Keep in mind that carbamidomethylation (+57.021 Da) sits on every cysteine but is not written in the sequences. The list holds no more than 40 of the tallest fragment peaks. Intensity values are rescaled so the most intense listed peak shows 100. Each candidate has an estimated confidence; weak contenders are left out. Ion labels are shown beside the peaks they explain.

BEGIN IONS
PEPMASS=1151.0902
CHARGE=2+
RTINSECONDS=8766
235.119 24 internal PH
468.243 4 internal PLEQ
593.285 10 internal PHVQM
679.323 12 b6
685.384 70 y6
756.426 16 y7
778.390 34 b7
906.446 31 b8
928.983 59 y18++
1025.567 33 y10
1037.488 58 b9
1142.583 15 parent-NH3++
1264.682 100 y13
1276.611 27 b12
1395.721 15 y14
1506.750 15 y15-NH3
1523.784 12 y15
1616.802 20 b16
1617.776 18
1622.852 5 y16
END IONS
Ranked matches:
* AMLEPHVQMPAAPTAAPLEQAK, probability 0.90
Mods: none
Calculated mass: 2300.1657 Da
Mass error: +0.1 ppm
Matched intensity: 97%
Backbone bonds with an ion: 8 of 21
From protein: Thioredoxin (trx, Q88QI2)
Neutral mass: 2300.166 Da

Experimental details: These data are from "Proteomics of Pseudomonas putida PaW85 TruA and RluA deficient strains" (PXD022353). The sample under study is from Pseudomonas putida KT2440. Sample details: strain: PaW85 (KT2440 isogenic); material: whole cells; genotype: rluA deletion; medium: M9 glucose + casamino acids; time: mid-log phase. Protease used: trypsin. Data were collected on LTQ Orbitrap XL.